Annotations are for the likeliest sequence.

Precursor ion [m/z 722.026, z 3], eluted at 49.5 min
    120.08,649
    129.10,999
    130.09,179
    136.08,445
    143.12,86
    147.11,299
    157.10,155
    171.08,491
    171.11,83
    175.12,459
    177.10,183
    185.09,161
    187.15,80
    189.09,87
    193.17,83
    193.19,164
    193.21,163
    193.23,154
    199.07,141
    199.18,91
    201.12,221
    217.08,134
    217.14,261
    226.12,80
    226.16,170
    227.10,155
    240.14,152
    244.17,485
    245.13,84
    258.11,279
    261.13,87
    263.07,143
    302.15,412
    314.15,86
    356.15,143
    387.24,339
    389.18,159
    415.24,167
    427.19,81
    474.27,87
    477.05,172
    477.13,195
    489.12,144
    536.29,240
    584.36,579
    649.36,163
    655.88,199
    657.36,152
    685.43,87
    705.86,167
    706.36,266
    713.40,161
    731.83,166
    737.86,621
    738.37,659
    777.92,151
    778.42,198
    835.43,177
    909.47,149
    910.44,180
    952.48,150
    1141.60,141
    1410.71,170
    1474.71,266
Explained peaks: 120.08 = imm(F); 129.10 = y1-H2O; 130.09 = y1-NH3; 147.11 = y1; 171.08 = b2-H2O; 189.09 = b2; 226.16 = y2-H2O; 244.17 = y2; 258.11 = b3-H2O; 302.15 = int(PFG); 356.15 = int(PEE); 389.18 = int(SPFG); 415.24 = int(PFGI); 427.19 = int(PEEA); 685.43 = y6; 705.86 = y13-CH4SO^2; 706.36 = y13-CH4SO^2 13C; 737.86 = y13^2; 738.37 = y13^2 13C; 1410.71 = y13-CH4SO; 1474.71 = y13
Plausible peptides:
#1 STSPFGIPEEASEM[+15.9949]LEAKPK [0.90]
PTMs: oxidation on M14
Formula: C94H150N22O34S
Calculated monoisotopic mass: 2163.0406 Da
Share of listed intensity explained: 47%
Backbone bonds with an ion: 5 of 19
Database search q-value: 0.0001
Neutral mass: 2163.056 Da
Order not shown by the fragments: S1-T2, S3-I7, P8-M14, L15-K18

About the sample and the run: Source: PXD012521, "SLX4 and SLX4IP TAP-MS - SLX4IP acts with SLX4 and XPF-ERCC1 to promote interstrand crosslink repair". Species: Homo sapiens. Experimental condition: strain: HEK293T; material: cells; genotype: stable expression of C-terminal SFB-tagged SLX4IP; treatment: untreated; extract: tandem affinity purification (streptavidin and S-protein beads). The digesting enzyme was trypsin. Instrument: Q Exactive; fragmentation: HCD.